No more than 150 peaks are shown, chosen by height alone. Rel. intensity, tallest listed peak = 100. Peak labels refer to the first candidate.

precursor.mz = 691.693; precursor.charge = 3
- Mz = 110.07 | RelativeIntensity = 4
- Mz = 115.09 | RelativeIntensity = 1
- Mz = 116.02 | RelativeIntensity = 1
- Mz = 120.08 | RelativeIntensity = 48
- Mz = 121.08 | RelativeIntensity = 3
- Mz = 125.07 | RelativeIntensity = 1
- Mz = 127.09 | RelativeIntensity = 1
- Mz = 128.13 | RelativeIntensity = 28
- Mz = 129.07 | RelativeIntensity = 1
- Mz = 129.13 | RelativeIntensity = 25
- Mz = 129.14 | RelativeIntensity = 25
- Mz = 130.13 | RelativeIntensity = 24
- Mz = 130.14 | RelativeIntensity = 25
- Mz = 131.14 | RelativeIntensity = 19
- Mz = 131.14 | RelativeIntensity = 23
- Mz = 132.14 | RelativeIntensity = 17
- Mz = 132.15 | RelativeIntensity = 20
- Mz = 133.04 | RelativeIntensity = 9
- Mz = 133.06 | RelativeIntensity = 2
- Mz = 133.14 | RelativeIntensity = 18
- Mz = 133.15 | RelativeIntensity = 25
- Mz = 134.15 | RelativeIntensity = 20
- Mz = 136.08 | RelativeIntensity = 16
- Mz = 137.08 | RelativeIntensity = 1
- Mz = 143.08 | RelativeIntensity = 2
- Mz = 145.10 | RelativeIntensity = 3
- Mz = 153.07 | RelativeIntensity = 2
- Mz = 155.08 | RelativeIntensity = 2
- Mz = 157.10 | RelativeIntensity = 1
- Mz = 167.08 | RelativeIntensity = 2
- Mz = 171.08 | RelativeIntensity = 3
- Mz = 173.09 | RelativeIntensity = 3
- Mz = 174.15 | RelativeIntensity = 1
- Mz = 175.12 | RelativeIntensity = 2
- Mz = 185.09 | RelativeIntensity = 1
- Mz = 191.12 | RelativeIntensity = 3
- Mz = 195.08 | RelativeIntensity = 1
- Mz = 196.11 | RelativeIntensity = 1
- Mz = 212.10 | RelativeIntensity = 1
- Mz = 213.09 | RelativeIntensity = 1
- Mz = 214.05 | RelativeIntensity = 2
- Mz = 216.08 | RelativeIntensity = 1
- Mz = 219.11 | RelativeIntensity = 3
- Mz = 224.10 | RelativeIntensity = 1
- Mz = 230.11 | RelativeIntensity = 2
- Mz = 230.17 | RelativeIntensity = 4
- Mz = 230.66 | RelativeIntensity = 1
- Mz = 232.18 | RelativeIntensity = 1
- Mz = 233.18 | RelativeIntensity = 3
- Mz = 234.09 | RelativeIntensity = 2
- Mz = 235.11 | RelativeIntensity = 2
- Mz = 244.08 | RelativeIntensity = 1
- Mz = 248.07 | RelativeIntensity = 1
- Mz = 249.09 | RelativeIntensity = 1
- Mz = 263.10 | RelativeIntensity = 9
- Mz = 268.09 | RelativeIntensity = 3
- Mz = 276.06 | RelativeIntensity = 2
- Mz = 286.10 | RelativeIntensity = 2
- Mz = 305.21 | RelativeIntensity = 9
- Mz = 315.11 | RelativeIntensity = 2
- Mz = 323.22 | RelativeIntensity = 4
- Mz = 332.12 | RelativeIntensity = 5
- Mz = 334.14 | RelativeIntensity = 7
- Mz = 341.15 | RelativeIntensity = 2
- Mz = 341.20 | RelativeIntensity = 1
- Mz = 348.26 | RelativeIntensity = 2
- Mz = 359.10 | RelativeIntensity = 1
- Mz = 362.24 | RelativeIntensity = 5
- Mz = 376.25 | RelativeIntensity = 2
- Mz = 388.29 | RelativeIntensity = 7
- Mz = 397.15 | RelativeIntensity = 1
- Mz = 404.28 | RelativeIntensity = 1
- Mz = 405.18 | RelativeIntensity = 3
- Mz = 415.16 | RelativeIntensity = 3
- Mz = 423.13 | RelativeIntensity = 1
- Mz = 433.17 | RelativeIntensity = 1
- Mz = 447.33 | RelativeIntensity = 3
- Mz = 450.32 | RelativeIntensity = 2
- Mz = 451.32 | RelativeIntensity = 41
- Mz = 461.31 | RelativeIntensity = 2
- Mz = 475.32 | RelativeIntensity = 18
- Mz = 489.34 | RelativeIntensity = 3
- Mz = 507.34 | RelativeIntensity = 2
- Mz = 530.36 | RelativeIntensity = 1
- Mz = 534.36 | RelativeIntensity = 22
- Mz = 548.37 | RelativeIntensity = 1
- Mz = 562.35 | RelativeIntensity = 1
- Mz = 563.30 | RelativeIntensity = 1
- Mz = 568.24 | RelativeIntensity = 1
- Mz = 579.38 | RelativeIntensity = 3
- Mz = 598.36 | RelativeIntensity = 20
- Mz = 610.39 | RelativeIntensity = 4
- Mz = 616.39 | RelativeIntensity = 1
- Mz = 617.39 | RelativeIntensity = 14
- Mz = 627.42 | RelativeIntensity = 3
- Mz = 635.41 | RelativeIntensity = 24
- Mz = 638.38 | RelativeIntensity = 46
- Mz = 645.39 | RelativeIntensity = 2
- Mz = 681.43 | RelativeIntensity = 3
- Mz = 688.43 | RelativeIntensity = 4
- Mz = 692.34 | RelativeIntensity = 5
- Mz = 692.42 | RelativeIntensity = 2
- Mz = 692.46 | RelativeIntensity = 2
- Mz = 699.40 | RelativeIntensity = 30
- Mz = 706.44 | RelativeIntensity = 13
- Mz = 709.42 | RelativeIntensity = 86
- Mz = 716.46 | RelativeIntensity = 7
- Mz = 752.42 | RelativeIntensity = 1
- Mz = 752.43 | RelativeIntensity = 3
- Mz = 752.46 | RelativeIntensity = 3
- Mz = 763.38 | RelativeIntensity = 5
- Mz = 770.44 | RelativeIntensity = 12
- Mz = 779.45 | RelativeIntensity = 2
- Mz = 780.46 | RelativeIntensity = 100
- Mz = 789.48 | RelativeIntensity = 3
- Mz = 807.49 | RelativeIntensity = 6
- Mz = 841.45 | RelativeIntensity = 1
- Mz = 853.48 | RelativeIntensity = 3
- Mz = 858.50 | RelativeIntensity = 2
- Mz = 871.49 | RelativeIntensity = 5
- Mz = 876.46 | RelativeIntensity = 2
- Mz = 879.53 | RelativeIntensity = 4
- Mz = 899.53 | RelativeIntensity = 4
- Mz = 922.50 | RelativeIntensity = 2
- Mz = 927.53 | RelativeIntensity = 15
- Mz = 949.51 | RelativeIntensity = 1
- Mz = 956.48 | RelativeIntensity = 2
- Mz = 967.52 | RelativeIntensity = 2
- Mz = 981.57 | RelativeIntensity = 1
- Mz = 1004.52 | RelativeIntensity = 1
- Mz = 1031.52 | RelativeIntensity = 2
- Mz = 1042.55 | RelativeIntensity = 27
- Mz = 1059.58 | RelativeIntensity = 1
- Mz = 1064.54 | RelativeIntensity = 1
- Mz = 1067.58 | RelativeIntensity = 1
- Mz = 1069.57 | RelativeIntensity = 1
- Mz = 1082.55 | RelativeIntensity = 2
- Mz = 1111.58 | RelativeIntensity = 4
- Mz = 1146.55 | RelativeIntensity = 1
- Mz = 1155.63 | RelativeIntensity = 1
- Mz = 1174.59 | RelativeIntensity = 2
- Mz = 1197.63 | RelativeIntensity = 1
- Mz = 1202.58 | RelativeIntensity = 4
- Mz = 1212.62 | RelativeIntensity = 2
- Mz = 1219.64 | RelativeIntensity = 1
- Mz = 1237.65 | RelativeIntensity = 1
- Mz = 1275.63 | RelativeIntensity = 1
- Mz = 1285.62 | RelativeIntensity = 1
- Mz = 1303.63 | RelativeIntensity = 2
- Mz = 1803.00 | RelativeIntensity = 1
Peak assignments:
| m/z | ion |
|---|---|
| 451.32 | y1+ +K[+304.2071] |
| 598.36 | y2+ +M[+15.9949] |
| 699.40 | y3+ +T |
| 770.44 | y4+ +A |
| 871.49 | y5+ +T |
| 1031.52 | y6+ +C[+57.0215] |
| 1146.55 | y7+ +D |
| 362.24 | b1+ +[+304.2071]-G |
| 475.32 | b2+ +L |
| 638.38 | b3+ +Y |
| 709.42 | b4+ +A |
| 780.46 | b5+ +A |
| 927.53 | b6+ +F |
| 1042.55 | b7+ +D |
| 1202.58 | b8+ +C[+57.0215] |
| 1303.63 | b9+ +T |
| 534.36 | y2-CH4SO+ |
| 635.41 | y3-CH4SO+ |
| 341.20 | y3-H2O++ |
| 706.44 | y4-CH4SO+ |
| 752.43 | y4-H2O+ |
| 807.49 | y5-CH4SO+ |
| 853.48 | y5-H2O+ |
| 967.52 | y6-CH4SO+ |
| 1082.55 | y7-CH4SO+ |
| 1285.62 | b9-H2O+ |
| 447.33 | a2+ |
| 610.39 | a3+ |
| 681.43 | a4+ |
| 752.46 | a5+ |
| 899.53 | a6+ |
| 1174.59 | a8+ |
| 1275.63 | a9+ |
| 115.09 | int(AA-CO) |
| 143.08 | int(AA) |
| 145.10 | int(TA-CO) |
| 155.08 | int(TA-H2O) |
| 173.09 | int(TA) |
| 191.12 | int(AF-CO) |
| 219.11 | int(AF) |
| 235.11 | int(YA) |
| 248.07 | int(DC[+57.0215]-CO) |
| 249.09 | int(TM[+15.9949]) |
| 263.10 | int(FD) |
| 276.06 | int(DC[+57.0215]) |
| 334.14 | int(AFD) |
| 405.18 | int(AAFD) |
| 423.13 | int(FDC[+57.0215]) |
| 120.08 | F immonium |
| 133.04 | C(cam) immonium |
| 136.08 | Y immonium |
| 305.21 | tag ion |
| 128.13 | reporter |
| 129.13 | reporter |
| 129.14 | reporter |
| 130.13 | reporter |
| 130.14 | reporter |
| 131.14 | reporter |
| 131.14 | reporter |
| 132.14 | reporter |
| 132.15 | reporter |
| 133.14 | reporter |
| 133.15 | reporter |
| 134.15 | reporter |
| 121.08 | F immonium isotope |
| 137.08 | Y immonium isotope |
Sequence: [+304.2071]-GLYAAFDC[+57.0215]TATM[+15.9949]K[+304.2071] (99%)
Mods: a TMTpro tag on the N-terminus, carbamidomethylation on C8, oxidation on M12 and a TMTpro tag on K13 | Calculated mass: 2072.0568 Da | Intensity explained: 84% | Cleavages seen: 12 of 12 | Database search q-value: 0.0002 | Protein match: Pyruvate carboxylase, mitochondrial (Pc, P52873) | Order not shown by the fragments: none

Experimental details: The sample was sourced from Rattus norvegicus. The sample: material: hippocampus; time: aged (70 weeks old at start); tmt mix: ethanol gavage and water gavage rats; fraction: 10. Protease used: trypsin. These spectra were measured on Q Exactive HF.